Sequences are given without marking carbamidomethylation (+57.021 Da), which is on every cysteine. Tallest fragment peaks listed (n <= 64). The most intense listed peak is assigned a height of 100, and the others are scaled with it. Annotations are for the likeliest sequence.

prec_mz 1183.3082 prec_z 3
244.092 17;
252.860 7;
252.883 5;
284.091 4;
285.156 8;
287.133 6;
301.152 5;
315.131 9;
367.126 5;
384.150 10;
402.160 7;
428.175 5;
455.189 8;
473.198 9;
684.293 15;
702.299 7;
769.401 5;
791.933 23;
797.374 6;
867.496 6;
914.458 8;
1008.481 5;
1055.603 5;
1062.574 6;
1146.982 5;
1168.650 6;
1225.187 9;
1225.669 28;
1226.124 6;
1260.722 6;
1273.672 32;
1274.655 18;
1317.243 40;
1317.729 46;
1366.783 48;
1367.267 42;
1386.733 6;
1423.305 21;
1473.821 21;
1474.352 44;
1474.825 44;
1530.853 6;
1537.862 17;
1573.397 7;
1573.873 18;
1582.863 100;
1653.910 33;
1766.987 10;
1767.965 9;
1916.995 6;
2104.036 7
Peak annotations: y11 (1273.672); y12 (1386.733); y14 (1582.863); y14(2+) (791.933); y15 (1653.910); y16 (1766.987); y21(2+) (1168.650); y22(2+) (1225.187); y23(2+) (1260.722); y24(2+) (1317.729); y25(2+) (1367.267); y27(2+) (1474.352); y29(2+) (1573.873); b3 (244.092); b4 (315.131); b5 (402.160); b6 (473.198); b8 (702.299); b10 (914.458); b5-H2O (384.150); b6-H2O (455.189); b8-H2O (684.293); b9-H2O (797.374); a4 (287.133); int VNA (285.156); int AQT (301.152)
Candidate: GADASAQTLVNALQ[Deamidated]VLEVLAPVIPDKLQEMAVSR
ID confidence: 65%
Not ruled out: GADASAQTLVNALQVLEVLAPVIPDKLQEMAVSR via the M+1 peak (20%)
Observed mass: 3546.903 Da

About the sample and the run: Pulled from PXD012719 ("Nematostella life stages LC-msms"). Organism of origin: Nematostella vectensis. Proteins were digested with trypsin. Precursors were fragmented using HCD; instrument: Q Exactive.